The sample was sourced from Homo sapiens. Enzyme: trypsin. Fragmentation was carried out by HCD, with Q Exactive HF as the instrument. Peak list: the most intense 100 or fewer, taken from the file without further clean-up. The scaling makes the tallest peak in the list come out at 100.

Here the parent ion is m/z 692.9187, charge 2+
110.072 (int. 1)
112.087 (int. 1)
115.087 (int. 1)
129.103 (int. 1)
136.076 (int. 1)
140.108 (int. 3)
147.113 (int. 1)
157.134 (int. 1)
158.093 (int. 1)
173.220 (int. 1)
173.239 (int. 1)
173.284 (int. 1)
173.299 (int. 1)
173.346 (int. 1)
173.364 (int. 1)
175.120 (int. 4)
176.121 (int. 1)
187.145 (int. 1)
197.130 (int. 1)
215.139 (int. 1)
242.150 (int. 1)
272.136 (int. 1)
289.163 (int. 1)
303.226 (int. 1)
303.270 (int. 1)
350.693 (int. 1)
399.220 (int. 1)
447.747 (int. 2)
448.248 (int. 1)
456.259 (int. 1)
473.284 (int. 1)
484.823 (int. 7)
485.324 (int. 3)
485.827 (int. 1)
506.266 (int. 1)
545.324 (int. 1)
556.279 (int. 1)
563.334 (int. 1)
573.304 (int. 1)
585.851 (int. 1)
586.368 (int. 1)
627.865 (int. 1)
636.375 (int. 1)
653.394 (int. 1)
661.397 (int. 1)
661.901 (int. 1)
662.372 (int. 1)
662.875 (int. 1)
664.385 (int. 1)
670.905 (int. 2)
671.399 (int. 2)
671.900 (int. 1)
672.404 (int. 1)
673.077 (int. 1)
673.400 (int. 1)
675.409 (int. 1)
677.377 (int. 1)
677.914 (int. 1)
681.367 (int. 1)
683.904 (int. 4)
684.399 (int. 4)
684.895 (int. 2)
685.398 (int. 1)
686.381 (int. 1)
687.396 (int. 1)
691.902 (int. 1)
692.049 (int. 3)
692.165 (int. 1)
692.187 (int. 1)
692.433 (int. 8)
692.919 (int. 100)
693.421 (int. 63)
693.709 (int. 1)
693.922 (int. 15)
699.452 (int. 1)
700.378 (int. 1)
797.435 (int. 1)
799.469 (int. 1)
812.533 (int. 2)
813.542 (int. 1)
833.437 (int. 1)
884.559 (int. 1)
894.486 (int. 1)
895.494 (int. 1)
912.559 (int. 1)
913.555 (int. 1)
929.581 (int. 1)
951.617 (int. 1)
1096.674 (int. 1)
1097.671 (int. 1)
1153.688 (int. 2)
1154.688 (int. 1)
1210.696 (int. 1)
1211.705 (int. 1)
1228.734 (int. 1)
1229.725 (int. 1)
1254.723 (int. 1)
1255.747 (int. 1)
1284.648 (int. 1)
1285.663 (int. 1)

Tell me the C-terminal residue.
Arginine, R.

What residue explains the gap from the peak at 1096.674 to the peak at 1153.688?
The separation is 57.014, consistent with glycine (G) at residue mass 57.021.

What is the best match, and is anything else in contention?
1. ITSDRLLIK(prop)GGR (confidence 90%)

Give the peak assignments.
y1 (175.120); y3 (289.163); y4 (473.284); y5 (586.368); y6 (699.452); y7 (812.533); y8²⁺ (484.823); y10²⁺ (585.851); y11²⁺ (636.375); b2 (215.139); b5 (573.304); b6 (686.381); b7 (799.469); b8 (912.559); b9 (1096.674); b10 (1153.688); y1-NH3 (158.093); y3-NH3 (272.136); y4-NH3 (456.259); y8-NH3 (951.617); y11-NH3 (1254.723); y11-NH3²⁺ (627.865); b2-H2O (197.130); b5-NH3 (556.279); a2 (187.145); a8 (884.559); parent²⁺ (692.919); K(prop)G internal (242.150); immonium R-NH3 (112.087); y1+i (176.121); y8²⁺+i (485.324); y8²⁺+2i (485.827); parent²⁺+i (693.421); parent²⁺+2i (693.922); y7+i (813.542); b8+i (913.555); b9+i (1097.671); b10+i (1154.688)

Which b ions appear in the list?
b2, b5, b6, b7, b8, b9 and b10.

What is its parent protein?
Dihydropyrimidinase-related protein 1 (CRMP1, Q14194), residues 12 to 23 (not unique: other genes encoding it, 1).